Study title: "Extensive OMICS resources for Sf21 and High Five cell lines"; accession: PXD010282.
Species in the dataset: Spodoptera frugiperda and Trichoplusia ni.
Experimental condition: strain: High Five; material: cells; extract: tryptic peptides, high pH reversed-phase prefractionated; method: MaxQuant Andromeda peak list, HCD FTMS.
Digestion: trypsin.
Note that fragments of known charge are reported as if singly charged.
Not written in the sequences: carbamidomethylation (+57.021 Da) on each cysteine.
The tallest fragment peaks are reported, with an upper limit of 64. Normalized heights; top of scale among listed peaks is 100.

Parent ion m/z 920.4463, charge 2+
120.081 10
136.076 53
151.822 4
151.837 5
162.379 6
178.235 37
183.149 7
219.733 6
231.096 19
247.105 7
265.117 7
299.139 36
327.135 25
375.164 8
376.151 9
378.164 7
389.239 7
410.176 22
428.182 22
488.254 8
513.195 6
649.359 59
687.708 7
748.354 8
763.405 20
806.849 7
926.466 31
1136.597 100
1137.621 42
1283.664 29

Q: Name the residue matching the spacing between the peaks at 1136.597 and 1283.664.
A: The peaks are 147.067 apart, matching phenylalanine (F) with residue mass 147.068.

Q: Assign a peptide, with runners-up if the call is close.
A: YYTEFPIYNPYLEK [high, 99%]

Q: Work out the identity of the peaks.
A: 120.081 is F immonium, 136.076 is Y immonium, 265.117 is internal YT, 299.139 is a2, 327.135 is b2, 389.239 is y3, 410.176 is b3-H2O, 428.182 is b3, 488.254 is internal PIYN, 649.359 is y5, 763.405 is y6, 926.466 is y7, 1136.597 is y9, 1283.664 is y10

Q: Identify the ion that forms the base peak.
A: The ion observed at m/z 1136.597 is y9. It represents the last 9 residues (PIYNPYLEK), charge 1+.

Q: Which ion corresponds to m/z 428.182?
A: The signal at m/z 428.182 corresponds to b3, namely the first 3 residues (YYT), charge 1+.

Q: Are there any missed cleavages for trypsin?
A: None present.

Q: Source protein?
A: Vang-like protein (LOC118276265, A0A9R0EE02, Spodoptera frugiperda), residues 309 to 322; the same sequence is also encoded elsewhere (other genes: 2).